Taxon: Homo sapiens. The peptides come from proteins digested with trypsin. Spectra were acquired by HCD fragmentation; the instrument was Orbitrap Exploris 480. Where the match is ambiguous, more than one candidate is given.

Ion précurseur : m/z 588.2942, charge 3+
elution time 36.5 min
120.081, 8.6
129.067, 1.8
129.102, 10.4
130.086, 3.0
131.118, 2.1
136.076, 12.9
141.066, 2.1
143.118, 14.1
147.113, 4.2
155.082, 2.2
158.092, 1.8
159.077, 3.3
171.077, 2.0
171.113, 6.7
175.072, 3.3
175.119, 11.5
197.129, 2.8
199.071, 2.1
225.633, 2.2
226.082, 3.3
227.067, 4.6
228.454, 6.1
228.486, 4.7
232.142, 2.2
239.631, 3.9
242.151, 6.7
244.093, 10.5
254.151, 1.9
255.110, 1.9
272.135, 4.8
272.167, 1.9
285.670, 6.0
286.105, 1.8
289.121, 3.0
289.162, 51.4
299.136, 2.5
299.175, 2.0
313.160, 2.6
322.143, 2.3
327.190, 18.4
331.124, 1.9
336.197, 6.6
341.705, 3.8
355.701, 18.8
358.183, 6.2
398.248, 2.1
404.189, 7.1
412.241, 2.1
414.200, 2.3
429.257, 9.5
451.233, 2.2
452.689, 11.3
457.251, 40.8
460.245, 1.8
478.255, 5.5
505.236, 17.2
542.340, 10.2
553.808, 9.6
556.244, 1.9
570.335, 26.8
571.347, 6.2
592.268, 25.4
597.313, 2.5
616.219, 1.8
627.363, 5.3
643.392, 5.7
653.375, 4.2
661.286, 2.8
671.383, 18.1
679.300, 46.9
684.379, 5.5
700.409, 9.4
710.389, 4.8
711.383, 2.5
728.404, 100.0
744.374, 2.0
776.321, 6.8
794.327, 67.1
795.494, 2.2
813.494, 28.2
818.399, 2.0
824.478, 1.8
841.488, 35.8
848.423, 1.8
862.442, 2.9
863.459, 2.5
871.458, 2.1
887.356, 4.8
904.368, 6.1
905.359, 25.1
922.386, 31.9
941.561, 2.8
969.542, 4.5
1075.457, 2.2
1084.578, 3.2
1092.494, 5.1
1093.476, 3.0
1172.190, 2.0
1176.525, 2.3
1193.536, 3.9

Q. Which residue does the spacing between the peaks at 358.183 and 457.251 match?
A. A gap of 99.068 fits valine (V), residue mass 99.068.

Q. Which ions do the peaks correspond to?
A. 728.40: b7+, 794.33: y7+, 289.16: y2+, 679.30: y6+, 457.25: b4+, 841.49: b8+, 922.39: y8+, 813.49: a8+, 570.34: b5+, 592.27: y5+, 905.36: y8-NH3+, 355.70: b7-H2O++, 327.19: b6-H2O++, 671.38: b6+, 505.24: y4+, 143.12: internal-GL-CO, 175.12: y1+, 452.69: y8-H2O++, 244.09: internal-QD, 542.34: a5+, 429.26: a4+, 700.41: a7+, 404.19: y3+, 776.32: y7-H2O+, 242.15: internal-LQ, 171.11: internal-GL, 336.20: b6++, 358.18: b3+, 904.37: y8-H2O+, 285.67: b5++, 643.39: a6+, 1092.49: y10+, 710.39: b7-H2O+, 272.14: y2-NH3+, 969.54: b9+, 653.38: b6-H2O+, 1193.54: y11+, 159.08: internal-TG, 175.07: internal-SS, 1084.58: b10+, 661.29: y6-H2O+, 711.38: b7-NH3+, 414.20: internal-GLQD, 1075.46: y10-NH3+, 141.07: internal-TG-H2O, 412.24: b8-H2O++, 331.12: internal-QDS, 158.09: y1-NH3+

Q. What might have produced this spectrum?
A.
- RSNVLTGLQDSSTDNR: very high

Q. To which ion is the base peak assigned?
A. m/z 728.404 corresponds to b7+, i.e. the first 7 residues (RSNVLTG), charge 1+.

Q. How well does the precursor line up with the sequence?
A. With a calculated m/z of 588.2941, the error comes to +0.1 ppm.

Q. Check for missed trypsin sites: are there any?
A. 1; cleavage was missed after R1.

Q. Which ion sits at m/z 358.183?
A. The signal at m/z 358.183 is annotated b3+: the first 3 residues (RSN), charge 1+.